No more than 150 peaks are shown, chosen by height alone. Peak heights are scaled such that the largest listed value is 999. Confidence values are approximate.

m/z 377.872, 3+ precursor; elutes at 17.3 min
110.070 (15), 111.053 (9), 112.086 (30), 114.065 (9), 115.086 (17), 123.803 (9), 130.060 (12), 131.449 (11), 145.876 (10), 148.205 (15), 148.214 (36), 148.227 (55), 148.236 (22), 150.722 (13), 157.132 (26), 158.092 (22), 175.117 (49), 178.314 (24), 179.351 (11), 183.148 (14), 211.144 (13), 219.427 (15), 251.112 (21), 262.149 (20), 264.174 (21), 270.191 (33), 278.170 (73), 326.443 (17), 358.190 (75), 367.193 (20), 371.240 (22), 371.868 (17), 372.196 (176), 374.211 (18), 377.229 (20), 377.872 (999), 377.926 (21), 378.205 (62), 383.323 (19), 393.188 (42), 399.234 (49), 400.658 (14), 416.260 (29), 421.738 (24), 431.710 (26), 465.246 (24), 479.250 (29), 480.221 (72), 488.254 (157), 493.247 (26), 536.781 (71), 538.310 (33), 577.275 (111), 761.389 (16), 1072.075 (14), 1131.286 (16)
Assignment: RLERPSMSR
Match probability: 0.99
Mods: none
Molecular formula: C45H82N18O14S
Bonds covered: 8 of 8
Measured neutral mass: 1130.594 Da
Order not fixed by the main ion series: none
What each peak is: imm(R-NH3) at 112.086; y1-NH3 at 158.092; y1 at 175.117; y2 at 262.149; b2 at 270.191; b4²⁺ at 278.170; y6-H2O²⁺ at 358.190; y6²⁺ at 367.193; a3 at 371.240; p-H2O³⁺ at 371.868; p-NH3³⁺ at 372.196; p³⁺ at 377.872; p³⁺ M+1 at 378.205; y3 at 393.188; b3 at 399.234; y7²⁺ at 431.710; b8²⁺ at 479.250; y4 at 480.221; y8²⁺ at 488.254; b4-NH3 at 538.310; y5 at 577.275

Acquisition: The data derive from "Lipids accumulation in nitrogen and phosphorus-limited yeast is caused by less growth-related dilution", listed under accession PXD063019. Species in the dataset: Yarrowia lipolytica and Rhodotorula toruloides. The digesting enzyme was trypsin. Tandem mass spectra were obtained by HCD.